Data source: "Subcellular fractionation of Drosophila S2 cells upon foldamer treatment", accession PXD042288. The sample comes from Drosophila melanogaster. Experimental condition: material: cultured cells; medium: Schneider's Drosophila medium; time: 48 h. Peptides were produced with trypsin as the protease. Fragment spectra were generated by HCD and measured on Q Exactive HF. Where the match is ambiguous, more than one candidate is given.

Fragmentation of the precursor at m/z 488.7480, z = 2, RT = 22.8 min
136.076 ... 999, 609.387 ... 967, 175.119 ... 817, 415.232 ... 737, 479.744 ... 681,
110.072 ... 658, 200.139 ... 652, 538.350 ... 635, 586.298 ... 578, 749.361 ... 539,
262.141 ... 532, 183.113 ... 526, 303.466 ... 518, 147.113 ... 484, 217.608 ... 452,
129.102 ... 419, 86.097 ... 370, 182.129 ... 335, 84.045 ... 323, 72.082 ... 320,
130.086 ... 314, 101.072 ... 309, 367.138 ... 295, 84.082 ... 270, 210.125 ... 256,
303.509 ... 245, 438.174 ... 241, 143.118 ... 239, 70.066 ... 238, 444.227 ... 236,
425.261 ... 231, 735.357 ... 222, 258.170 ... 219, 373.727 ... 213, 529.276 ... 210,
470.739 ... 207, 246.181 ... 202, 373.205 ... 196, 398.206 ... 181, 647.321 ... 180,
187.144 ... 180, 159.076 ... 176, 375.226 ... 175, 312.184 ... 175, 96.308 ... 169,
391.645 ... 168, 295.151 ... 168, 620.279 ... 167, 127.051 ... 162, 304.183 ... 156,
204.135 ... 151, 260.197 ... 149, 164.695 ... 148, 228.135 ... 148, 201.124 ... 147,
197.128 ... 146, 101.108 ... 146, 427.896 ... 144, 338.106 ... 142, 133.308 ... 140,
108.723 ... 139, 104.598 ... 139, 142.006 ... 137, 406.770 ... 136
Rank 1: QVYGNPNGK [99%]
Modified residues: none
Matched intensity: 40%
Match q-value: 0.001
From protein: Multifunctional protein r (r, P05990)
Protein positions: 184-192
Stretches of unproven order: Q1-V2, P6-N7
Ion assignments: {"Imm-Y": 136.076, "y4": 415.232, "p-H2O++": 479.744, "a2": 200.139, "y6": 586.298, "y7": 749.361, "y1": 147.113, "y1-H2O": 129.102, "Imm-Q-NH3": 84.045, "Imm-V": 72.082, "y1-NH3": 130.086, "a1": 101.072, "Imm-K-NH3": 84.082, "b2-H2O": 210.125, "Imm-P": 70.066, "y5": 529.276, "y4-NH3": 398.206, "y2": 204.135, "b2": 228.135, "Imm-K": 101.108}